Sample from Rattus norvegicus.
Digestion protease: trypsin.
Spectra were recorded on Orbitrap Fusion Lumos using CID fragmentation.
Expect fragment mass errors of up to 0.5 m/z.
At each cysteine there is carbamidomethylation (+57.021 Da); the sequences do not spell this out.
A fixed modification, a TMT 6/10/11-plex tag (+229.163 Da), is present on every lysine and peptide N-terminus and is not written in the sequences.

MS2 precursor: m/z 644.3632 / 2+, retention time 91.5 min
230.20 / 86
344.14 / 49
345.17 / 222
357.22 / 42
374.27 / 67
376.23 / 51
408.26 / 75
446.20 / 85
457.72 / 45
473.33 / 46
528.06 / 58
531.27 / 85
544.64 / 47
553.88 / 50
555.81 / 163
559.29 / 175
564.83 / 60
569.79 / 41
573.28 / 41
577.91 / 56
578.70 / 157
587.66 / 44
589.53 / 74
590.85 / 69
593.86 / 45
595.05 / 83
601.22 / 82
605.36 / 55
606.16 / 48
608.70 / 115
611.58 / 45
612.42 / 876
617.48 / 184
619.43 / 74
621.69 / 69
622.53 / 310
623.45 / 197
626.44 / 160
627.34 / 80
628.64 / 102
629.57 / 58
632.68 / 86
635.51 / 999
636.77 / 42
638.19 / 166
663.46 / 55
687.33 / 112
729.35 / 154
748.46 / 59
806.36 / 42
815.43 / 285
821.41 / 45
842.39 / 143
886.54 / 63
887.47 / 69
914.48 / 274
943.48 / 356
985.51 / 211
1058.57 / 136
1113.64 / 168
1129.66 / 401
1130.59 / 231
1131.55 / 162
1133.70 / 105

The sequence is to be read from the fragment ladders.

Precursor m/z 644.3632 at 2+ works out to 1286.712 Da neutral mass.

y series read C-terminus first; origin at water plus a proton (19.018):
y ion 374.27: +355.25 = residues left unassigned
y ion 473.33: +99.06 = V
y ion 601.22: +127.89 = Q
y ion 729.35: +128.13 = Q
y ion 842.39: +113.04 = L/I
y ion 943.48: +101.09 = T
Last y -> MH+ (whole peptide): 344.24 = D with the terminal +229.16

Reading the b ions from the N-terminus, with a proton (1.007) as the start:
b1 345.17: +344.16 = D with the terminal +229.16
b2 446.20: +101.03 = T
b3 559.29: +113.09 = L/I
b4 687.33: +128.04 = Q
b5 815.43: +128.10 = Q
b6 914.48: +99.05 = V
b7 985.51: +71.03 = A
b8 1113.64: +128.13 = Q
The gap from the last b ion to the whole peptide (MH+, less water) is 156.07, which corresponds to R

The matching sequence is DTIQQVAQR, which has a calculated mass of 1286.715 Da. The ladders do not distinguish L from I.

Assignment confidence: firm
Labelled peaks: 635.51 precursor-H2O++ | 943.48 y8 | 815.43 b5 | 914.48 b6 | 345.17 b1 | 985.51 b7 | 559.29 b3 | 1113.64 b8 | 729.35 y6 | 842.39 y7 | 687.33 b4 | 531.27 a3 | 446.20 b2 | 601.22 y5 | 374.27 y3 | 886.54 a6 | 473.33 y4 | 357.22 y3-NH3